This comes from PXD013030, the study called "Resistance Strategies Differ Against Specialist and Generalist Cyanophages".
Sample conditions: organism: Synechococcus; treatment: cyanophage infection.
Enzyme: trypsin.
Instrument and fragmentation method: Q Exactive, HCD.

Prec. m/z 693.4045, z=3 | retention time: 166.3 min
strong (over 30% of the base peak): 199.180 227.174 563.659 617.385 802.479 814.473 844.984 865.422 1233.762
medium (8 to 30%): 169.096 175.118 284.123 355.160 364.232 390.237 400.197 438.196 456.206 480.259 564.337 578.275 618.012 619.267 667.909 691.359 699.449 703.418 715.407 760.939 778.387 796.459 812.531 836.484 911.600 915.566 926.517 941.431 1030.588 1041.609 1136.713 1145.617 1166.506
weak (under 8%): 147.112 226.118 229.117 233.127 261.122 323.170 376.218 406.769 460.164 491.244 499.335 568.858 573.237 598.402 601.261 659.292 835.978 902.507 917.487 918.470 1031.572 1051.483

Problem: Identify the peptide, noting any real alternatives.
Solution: LIYPADATPPQVLTVRPVK
P(correct): 0.99

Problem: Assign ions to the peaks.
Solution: 147.112 (y1), 499.335 (y4), 598.402 (y5), 699.449 (y6), 812.531 (y7), 406.769 (y7^2+), 911.600 (y8), 1136.713 (y10), 568.858 (y10^2+), 1233.762 (y11), 617.385 (y11^2+), 667.909 (y12^2+), 760.939 (y14^2+), 796.459 (y15^2+), 844.984 (y16^2+), 563.659 (y16^3+), 926.517 (y17^2+), 618.012 (y17^3+), 227.174 (b2), 390.237 (b3), 835.978 (y16-H2O^2+), 199.180 (a2), 169.096 (internal PA), 226.118 (internal PQ), 233.127 (internal YP-CO), 261.122 (internal YP), 284.123 (internal PAD), 323.170 (internal PPQ), 355.160 (internal PADA), 456.206 (internal PADAT), 836.484 (y16-H2O^2+ isotope)
Apparently also in the isolation window: LLHPELVIDDASSLSDTQK (3+, m/z 694.36): 364.232 (b3), 376.218 (y3), 491.244 (y4), 578.275 (y5), 691.359 (y6), 778.387 (y7), 802.479 (b7), 865.422 (y8), 915.566 (b8), 1030.588 (b9), 1051.483 (y10), 1145.617 (b10), 1166.506 (y11)